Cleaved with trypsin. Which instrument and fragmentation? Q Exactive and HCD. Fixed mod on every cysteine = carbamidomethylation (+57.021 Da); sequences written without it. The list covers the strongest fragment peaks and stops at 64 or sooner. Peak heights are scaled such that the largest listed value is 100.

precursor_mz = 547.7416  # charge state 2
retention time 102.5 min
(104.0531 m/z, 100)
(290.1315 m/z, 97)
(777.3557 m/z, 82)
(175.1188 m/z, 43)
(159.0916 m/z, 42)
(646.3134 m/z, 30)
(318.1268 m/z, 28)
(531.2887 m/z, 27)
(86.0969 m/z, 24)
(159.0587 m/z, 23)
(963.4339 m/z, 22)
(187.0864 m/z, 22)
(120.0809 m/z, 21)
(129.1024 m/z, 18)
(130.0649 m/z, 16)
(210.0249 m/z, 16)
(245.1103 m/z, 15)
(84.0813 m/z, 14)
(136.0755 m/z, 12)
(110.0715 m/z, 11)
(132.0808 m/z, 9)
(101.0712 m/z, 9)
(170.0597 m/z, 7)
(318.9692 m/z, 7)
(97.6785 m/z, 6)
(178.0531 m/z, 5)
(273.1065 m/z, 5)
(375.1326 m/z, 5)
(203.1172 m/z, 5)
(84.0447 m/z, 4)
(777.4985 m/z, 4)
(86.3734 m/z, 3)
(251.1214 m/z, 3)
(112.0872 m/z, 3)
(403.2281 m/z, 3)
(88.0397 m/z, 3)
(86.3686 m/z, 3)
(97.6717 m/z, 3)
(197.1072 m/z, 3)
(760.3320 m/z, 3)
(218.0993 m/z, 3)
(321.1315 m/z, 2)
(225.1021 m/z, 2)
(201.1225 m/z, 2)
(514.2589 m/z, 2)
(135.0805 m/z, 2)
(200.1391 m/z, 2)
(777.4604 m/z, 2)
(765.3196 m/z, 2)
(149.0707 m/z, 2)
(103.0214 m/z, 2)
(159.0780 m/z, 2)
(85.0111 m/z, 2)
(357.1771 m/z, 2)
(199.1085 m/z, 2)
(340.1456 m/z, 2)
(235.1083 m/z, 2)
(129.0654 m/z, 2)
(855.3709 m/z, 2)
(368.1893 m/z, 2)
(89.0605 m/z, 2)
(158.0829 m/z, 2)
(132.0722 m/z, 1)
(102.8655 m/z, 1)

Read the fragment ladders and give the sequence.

At charge 2+, a precursor m/z of 547.7416 gives a neutral mass of 1093.469 Da.

y ladder, read from the C-terminal end, beginning with water plus a proton (19.018):
y1 175.1188: +156.1010 = R
y3 403.2281: +228.1093 = perhaps D + L/I, or E + V, or M + P (order unknown)
y4 531.2887: +128.0606 = Q
y5 646.3134: +115.0247 = D
y6 777.3557: +131.0423 = M
y7 963.4339: +186.0782 = W
Last y ion to whole peptide (MH+): 131.04 = M

The steps fix MWMDQ<228.1093>R, where a mass stands for residues that they leave open.

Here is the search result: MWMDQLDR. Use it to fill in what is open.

The gap of 228.1093 is LD, calculated 228.111.
The whole peptide comes to 1093.468 Da, against 1093.469 measured.

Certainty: very high
Ions assigned: 84.0447 (imm. Q-NH3), 86.0969 (imm. L/I), 88.0397 (imm. D), 101.0712 (imm. Q), 104.0531 (imm. M), 112.0872 (imm. R-NH3), 159.0916 (imm. W), 175.1188 (y1), 290.1315 (a2), 318.1268 (b2), 357.1771 (int. DQL), 375.1326 (int. MDQ), 403.2281 (y3), 514.2589 (y4-NH3), 531.2887 (y4), 646.3134 (y5), 760.3320 (y6-NH3), 777.3557 (y6), 963.4339 (y7)